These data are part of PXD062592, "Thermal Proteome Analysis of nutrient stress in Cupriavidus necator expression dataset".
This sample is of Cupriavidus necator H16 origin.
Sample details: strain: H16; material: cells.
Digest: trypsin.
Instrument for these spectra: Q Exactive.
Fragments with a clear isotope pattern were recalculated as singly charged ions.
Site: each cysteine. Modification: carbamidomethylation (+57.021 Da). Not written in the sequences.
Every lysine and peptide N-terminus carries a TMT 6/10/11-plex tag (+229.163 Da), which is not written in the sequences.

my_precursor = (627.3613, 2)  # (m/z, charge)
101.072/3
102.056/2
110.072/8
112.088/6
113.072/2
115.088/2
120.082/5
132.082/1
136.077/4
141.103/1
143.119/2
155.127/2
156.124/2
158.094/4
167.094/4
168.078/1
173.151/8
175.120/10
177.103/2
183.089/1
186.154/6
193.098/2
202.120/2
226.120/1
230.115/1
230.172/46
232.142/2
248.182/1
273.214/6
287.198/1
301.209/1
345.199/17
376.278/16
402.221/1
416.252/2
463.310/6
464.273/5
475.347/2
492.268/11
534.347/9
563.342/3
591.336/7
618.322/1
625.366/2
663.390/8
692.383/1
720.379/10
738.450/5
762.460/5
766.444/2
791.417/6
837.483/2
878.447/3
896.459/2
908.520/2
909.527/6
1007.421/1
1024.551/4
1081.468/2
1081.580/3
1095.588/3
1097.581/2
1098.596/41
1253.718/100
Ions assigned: y1 376.278 | y2 463.310 | y3 534.347 | y4 663.390 | y5 762.460 | y6 909.527 | b1 345.199 | b2 492.268 | b3 591.336 | b4 720.379 | b5 791.417 | b6 878.447 | a2 464.273 | a3 563.342 | a4 692.383 | prec 1253.718 | imm. E 102.056 | imm. F 120.082 | cleaved tag 230.172
Ranked matches:
1. DFVEASK - 99%
Backbone bonds with an ion: 6 of 6